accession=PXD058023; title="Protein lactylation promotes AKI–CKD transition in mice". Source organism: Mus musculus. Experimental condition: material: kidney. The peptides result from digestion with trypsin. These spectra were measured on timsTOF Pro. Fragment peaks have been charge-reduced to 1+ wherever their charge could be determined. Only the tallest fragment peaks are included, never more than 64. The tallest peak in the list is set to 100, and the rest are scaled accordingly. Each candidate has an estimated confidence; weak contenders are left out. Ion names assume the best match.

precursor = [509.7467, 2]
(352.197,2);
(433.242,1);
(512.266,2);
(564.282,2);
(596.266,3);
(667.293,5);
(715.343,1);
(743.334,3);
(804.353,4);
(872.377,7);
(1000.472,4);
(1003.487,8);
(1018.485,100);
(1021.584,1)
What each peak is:
| m/z | ion |
|---|---|
| 667.293 | y5 |
| 804.353 | y6 |
| 352.197 | b2 |
| 596.266 | b4 |
| 743.334 | b5 |
| 872.377 | b6 |
| 715.343 | a5 |
| 1018.485 | parent |
Leading candidate: K(+86.04)HEDFEK
Confidence: 90%
Other possibilities: none
Molecular formula: C45H67N11O16 | Share of listed intensity explained: 87% | Source protein: Spectrin alpha chain, non-erythrocytic 1 (Sptan1, P16546) | Location: 508-514 | Taxon: Mus musculus | Observed mass: 1017.479 Da | Order taken from the database: E3-D4